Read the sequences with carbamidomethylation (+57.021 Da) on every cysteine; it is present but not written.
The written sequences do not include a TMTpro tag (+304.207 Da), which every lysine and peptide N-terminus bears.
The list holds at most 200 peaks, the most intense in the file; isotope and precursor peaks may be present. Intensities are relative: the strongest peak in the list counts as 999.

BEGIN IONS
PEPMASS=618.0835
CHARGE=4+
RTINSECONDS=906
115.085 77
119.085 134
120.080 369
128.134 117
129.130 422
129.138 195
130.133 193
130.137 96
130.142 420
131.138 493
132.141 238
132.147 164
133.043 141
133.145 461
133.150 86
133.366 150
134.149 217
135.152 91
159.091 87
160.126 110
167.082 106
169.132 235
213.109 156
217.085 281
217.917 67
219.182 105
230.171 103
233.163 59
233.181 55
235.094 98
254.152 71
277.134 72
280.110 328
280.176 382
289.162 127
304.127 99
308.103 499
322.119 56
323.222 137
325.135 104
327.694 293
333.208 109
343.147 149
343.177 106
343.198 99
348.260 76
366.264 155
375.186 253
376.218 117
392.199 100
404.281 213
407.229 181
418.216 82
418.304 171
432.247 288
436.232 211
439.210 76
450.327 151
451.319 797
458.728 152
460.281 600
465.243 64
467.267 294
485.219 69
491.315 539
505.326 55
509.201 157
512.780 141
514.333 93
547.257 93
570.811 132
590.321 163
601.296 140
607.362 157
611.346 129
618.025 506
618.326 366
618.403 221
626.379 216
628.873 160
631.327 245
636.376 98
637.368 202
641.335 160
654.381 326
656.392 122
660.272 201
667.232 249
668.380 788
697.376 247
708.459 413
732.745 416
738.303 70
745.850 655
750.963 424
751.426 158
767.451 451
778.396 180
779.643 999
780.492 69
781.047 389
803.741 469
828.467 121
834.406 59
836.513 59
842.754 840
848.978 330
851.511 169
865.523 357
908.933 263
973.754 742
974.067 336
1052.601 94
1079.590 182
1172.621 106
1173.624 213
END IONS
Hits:
1) VSYPLCFIFSSPVGCK - almost certain
Monoisotopic mass: 2468.3093 Da
Error: -1.8 ppm
Bond coverage: 8 of 15
Precursor neutral mass: 2468.305 Da
Peak identities:
- immonium F, 120.080
- tag reporter, 128.134
- tag reporter, 129.130
- tag reporter, 129.138
- tag reporter, 130.133
- tag reporter, 130.137
- tag reporter, 130.142
- tag reporter, 131.138
- tag reporter, 132.141
- tag reporter, 132.147
- immonium C(cam), 133.043
- tag reporter, 133.145
- tag reporter, 133.150
- tag reporter, 134.149
- tag reporter, 135.152
- internal PVG, 254.152
- b1, 404.281
- y1, 451.319
- y6-18^2+, 467.267
- b2, 491.315
- y2, 611.346
- a3, 626.379
- internal PLCFI, 631.327
- b3-18, 636.376
- y9-17^2+, 641.335
- b3, 654.381
- y3, 668.380
- b4, 751.426
- y4, 767.451
- internal PLCFIF, 778.396

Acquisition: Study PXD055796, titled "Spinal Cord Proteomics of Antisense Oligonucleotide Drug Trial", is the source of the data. The sample originates from Homo sapiens. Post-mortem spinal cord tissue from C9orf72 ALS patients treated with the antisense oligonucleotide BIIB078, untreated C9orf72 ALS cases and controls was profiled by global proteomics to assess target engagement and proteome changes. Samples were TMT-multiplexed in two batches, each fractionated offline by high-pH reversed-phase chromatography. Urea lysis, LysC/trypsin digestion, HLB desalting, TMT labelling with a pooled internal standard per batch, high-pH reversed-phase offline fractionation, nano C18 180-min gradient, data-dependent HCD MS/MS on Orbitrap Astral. Conditions of this sample: run type: fraction series; material: spinal cord tissue; extract: high-pH reversed-phase peptide fraction; fraction: 57. Cleaved with trypsin. The fragmentation method was HCD, and the measurements were made on Orbitrap Astral.